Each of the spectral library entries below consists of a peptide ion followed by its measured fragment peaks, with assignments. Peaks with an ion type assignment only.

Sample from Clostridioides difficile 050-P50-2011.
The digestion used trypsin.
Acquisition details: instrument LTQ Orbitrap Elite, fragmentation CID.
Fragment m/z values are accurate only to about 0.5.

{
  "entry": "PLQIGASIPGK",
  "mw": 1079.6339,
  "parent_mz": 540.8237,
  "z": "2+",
  "ions": [[183.12, 159, "a2"], [211.16, 162, "b2"], [301.21, 697, "y3"], [339.20, 358, "b3"], [414.40, 141, "y4"], [452.43, 313, "b4"], [453.38, 125, "b4 iso1"], [501.31, 156, "y5"], [509.47, 197, "b5"], [531.64, 999, "parent-H2O 2+"], [572.48, 165, "y6"], [629.39, 773, "y7"], [630.54, 260, "y7 iso1"], [667.46, 268, "b7"], [742.54, 652, "y8"], [743.66, 224, "y8 iso1"], [762.56, 324, "b8-H2O"], [852.57, 194, "y9-H2O"], [870.61, 699, "y9"], [871.66, 195, "y9 iso1"]]
}
Confidence: secure

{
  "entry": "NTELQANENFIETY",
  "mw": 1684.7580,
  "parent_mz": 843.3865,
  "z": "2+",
  "ions": [[283.16, 192, "y2"], [412.27, 174, "y3"], [458.35, 227, "b4"], [586.45, 293, "b5"], [657.51, 478, "b6"], [672.56, 244, "y5"], [768.53, 192, "y6-H2O"], [771.58, 207, "b7"], [786.60, 213, "y6"], [900.58, 266, "b8"], [915.58, 222, "y7"], [1011.60, 161, "y8-H2O"], [1014.56, 461, "b9"], [1029.60, 478, "y8"], [1082.57, 190, "y9-H2O"], [1083.59, 377, "y9-NH3"], [1100.61, 547, "y9"], [1161.73, 462, "b10"], [1210.77, 193, "y10-H2O"], [1228.58, 314, "y10"], [1229.62, 172, "y10 iso1"], [1274.68, 999, "b11"], [1275.51, 253, "b11 iso1"], [1403.78, 859, "b12"], [1404.79, 328, "b12 iso1"]]
}
Confidence: secure